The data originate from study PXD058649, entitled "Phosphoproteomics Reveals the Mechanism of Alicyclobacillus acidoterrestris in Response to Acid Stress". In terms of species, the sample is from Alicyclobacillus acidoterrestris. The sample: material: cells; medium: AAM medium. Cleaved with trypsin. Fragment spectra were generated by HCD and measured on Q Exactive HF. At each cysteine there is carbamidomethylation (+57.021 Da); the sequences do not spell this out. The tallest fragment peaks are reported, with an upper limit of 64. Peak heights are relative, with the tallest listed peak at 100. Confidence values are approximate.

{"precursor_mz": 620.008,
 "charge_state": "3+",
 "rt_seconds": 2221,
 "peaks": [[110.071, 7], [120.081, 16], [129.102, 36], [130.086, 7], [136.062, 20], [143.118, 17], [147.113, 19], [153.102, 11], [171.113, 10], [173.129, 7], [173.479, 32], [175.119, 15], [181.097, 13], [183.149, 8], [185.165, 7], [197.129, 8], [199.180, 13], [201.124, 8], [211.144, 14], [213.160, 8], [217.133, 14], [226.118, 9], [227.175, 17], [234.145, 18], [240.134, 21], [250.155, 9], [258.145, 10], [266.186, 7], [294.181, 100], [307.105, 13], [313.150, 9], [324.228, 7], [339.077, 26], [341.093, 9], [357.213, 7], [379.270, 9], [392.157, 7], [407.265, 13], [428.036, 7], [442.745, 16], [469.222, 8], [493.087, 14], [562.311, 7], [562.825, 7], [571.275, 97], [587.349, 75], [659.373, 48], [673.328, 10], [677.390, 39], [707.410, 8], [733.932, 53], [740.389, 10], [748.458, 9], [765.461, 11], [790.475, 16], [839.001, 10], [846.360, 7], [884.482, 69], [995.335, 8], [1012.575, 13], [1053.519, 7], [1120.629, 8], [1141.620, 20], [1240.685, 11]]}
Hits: {"T[Phospho]PLIIVEKPQPSQISK": "99%"}
Modifications: phosphorylation on T1
Bonds covered: 11 of 15
Taxon: Alicyclobacillus acidoterrestris
Neutral mass: 1857.002 Da
Order not shown by the fragments: P9-Q10, P11-I14
Fragment matches: 129.102 y1-18, 130.086 y1-17, 147.113 y1, 173.129 internal IS-28, 181.097 b2-98, 183.149 internal PL-28, 185.165 internal IV-28, 199.180 internal LI-28, 201.124 internal IS, 211.144 internal PL, 213.160 internal IV, 226.118 internal PQ, 227.175 internal LI, 234.145 y2, 240.134 internal EK-18, 258.145 internal EK, 294.181 b3-98, 313.150 internal QPS, 324.228 internal PLI, 357.213 internal VEK, 392.157 b3, 407.265 b4-98, 442.745 y8^2, 587.349 p-98^3, 659.373 y6, 677.390 y12^2, 707.410 b13-98^2, 733.932 y13^2, 748.458 b7-98, 790.475 y14^2, 839.001 y15^2, 884.482 y8, 1012.575 y9, 1141.620 y10, 1240.685 y11